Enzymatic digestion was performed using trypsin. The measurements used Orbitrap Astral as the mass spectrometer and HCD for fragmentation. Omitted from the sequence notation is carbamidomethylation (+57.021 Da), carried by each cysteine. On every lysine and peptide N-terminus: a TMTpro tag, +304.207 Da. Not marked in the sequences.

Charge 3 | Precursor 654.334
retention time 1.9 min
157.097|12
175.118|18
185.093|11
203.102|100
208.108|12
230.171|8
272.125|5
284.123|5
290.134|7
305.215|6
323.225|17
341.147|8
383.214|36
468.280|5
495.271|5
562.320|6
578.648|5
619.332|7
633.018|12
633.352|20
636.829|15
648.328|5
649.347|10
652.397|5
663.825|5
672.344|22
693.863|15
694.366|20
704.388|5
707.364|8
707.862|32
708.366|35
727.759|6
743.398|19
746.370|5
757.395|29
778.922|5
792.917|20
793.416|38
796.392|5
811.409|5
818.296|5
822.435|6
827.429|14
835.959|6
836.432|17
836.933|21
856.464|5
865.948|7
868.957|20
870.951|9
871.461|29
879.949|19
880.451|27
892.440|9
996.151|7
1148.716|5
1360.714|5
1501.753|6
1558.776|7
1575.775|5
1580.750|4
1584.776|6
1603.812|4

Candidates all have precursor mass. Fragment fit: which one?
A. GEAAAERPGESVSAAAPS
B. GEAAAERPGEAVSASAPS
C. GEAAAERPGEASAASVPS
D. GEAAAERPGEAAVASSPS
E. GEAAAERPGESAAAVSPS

Option D. Match counts for b and y ions: 7 for A, 8 for B, 9 for C, 13 for D and 10 for E.

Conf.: confident, 99%
Assignments: {"y2-H2O": 185.093, "y2": 203.102, "y3-H2O": 272.125, "int. PGE": 284.123, "y3": 290.134, "tag ion": 305.215, "b7 2+": 495.271, "b3": 562.320, "b4": 633.352, "b10 2+": 636.829, "precursor-H2O 3+": 648.328, "b11 2+": 672.344, "b5": 704.388, "b12 2+": 707.862, "b12 2+ isotope": 708.366, "b13 2+": 757.395, "b14 2+": 792.917, "b15-H2O 2+": 827.429, "b15 2+": 836.432, "b15 2+ isotope": 836.933, "b16-H2O 2+": 870.951, "b16 2+": 879.949, "b16 2+ isotope": 880.451}